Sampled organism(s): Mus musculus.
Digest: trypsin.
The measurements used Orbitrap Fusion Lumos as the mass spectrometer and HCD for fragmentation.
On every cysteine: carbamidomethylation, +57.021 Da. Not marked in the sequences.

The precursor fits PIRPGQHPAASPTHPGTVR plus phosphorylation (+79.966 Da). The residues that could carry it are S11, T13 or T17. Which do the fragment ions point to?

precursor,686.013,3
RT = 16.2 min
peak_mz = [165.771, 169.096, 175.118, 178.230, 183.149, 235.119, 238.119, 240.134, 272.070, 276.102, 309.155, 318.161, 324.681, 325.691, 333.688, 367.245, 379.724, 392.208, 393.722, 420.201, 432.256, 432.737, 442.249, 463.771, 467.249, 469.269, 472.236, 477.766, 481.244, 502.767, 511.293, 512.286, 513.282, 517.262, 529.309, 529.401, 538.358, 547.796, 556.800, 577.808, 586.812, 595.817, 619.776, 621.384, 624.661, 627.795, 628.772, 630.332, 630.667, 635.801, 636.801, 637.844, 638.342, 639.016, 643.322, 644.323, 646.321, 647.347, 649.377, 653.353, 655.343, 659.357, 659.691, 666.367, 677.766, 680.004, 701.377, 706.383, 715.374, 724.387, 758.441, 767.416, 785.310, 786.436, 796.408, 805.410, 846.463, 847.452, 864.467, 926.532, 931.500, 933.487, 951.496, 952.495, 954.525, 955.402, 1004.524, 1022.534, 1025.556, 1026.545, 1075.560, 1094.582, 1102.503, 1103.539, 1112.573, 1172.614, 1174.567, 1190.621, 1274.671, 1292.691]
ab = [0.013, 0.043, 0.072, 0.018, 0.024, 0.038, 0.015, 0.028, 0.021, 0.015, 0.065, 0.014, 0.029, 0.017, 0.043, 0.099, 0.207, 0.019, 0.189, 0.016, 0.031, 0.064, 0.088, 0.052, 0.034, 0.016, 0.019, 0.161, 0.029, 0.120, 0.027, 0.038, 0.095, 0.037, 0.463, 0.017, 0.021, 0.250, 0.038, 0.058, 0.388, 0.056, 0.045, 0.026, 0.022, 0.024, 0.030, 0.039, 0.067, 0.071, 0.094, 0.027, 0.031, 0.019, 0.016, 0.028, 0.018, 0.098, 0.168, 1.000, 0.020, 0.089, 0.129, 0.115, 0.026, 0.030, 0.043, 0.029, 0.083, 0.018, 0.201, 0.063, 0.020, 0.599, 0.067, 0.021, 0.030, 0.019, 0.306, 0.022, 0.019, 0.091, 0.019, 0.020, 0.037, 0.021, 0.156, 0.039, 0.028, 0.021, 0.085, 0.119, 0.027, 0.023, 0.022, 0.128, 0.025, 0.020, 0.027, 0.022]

With the modification at S11, the peptide reads PIRPGQHPAAS[Phospho]PTHPGTVR. y8++ at 432.737, y7 at 767.416 and y8 at 864.467: consistent with S11, not with T13. Evidence: y5 at 529.309, y6 at 666.367 and y8 at 864.467. Fits S11. Does not fit T17.

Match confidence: firm
Fragment ions:
* 169.096 = internal PA
* 175.118 = y1
* 183.149 = a2
* 235.119 = internal HP
* 240.134 = internal PAA
* 324.681 = y6-H2O++
* 333.688 = y6++
* 367.245 = b3
* 393.722 = b7++
* 420.201 = internal PGQH
* 432.256 = y4
* 432.737 = y8++
* 442.249 = b8++
* 467.249 = y9-H3PO4++
* 477.766 = b9++
* 502.767 = y10-H3PO4++
* 511.293 = y5-H2O
* 512.286 = y5-NH3
* 513.282 = b10++
* 529.309 = y5
* 547.796 = b11-H3PO4++
* 586.812 = y12-H3PO4++
* 621.384 = a6
* 635.801 = y12++
* 636.801 = b12-NH3++
* 649.377 = b6
* 653.353 = precursor-H3PO4+++
* 655.343 = y13-H3PO4++
* 666.367 = y6
* 680.004 = precursor-H2O+++
* 715.374 = b14-H3PO4++
* 758.441 = a7
* 767.416 = y7
* 786.436 = b7
* 796.408 = y16-H3PO4++
* 846.463 = y8-H2O
* 864.467 = y8
* 926.532 = a9
* 933.487 = y9-H3PO4
* 954.525 = b9
* 1004.524 = y10-H3PO4
* 1025.556 = b10
* 1075.560 = y11-H3PO4
* 1094.582 = b11-H3PO4
* 1102.503 = y10
* 1172.614 = y12-H3PO4
* 1292.691 = b13-H3PO4